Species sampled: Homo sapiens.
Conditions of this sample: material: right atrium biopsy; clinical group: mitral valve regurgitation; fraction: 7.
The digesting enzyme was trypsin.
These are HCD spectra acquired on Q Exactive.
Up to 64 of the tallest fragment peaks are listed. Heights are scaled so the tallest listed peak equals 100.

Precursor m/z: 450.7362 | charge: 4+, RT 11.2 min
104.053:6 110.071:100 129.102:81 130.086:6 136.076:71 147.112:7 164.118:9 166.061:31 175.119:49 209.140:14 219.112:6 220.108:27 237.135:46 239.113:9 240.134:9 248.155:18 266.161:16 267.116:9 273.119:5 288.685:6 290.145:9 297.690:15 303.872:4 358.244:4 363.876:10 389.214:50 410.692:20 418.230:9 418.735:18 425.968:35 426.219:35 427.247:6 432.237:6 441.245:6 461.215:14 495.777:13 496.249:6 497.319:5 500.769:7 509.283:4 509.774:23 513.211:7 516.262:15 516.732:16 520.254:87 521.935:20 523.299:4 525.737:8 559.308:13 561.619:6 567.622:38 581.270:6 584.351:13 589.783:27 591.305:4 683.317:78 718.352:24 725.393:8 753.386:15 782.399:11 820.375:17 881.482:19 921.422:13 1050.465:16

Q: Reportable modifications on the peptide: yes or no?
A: No reportable modification.

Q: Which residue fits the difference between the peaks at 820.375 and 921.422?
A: That is a gap of 101.047, so it matches threonine (T) (residue mass 101.048).

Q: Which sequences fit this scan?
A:
- VHKGSIKETHYMVDR [0.99]

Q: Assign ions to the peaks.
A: imm M at 104.053, imm H at 110.071, imm Y at 136.076, y1 at 175.119, a2 at 209.140, b2 at 237.135, int TH at 239.113, int HK at 266.161, y2-17 at 273.119, y2 at 290.145, y3 at 389.214, y6(2+) at 410.692, y14(4+) at 425.968, y14(4+) iso1 at 426.219, y7(2+) at 461.215, int KETH at 496.249, b5 at 509.283, y8-18(2+) at 516.732, y4 at 520.254, y13(3+) at 521.935, y8(2+) at 525.737, b10(2+) at 559.308, y14(3+) at 567.622, y9-17(2+) at 581.270, y9(2+) at 589.783, y5 at 683.317, y12(2+) at 718.352, y13(2+) at 782.399, y6 at 820.375, y7 at 921.422, y8 at 1050.465